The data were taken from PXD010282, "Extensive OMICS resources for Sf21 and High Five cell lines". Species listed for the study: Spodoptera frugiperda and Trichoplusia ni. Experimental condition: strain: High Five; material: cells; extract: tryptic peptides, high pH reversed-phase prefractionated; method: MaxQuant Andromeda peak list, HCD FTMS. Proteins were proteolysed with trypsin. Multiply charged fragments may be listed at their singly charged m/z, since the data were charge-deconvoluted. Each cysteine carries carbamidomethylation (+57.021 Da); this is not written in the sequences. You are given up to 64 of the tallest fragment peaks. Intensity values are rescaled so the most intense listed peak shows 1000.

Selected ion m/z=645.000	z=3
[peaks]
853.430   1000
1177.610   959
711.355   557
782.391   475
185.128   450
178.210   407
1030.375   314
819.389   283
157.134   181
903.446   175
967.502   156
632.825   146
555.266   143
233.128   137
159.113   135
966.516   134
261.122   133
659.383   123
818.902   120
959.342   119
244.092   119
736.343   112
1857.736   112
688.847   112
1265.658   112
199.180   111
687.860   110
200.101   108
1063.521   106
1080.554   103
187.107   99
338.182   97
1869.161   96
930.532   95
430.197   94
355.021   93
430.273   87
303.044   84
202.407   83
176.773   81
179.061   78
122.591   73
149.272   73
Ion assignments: 555.266 y4, 711.355 y6, 782.391 y7, 966.516 y9, 1177.610 y11, 632.825 y12²⁺, 185.128 b2, 853.430 b8, 967.502 b9, 1080.554 b10, 687.860 y13-H2O²⁺, 157.134 a2, 200.101 AAG internal, 244.092 DQ internal
Ranking:
- LALDQQSPNIAAGVHENR (prob. 99%)
Formula: C81H133N27O28 | Bonds covered: 9 of 17 | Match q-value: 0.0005 | Peptide ends: one end was not made by the enzyme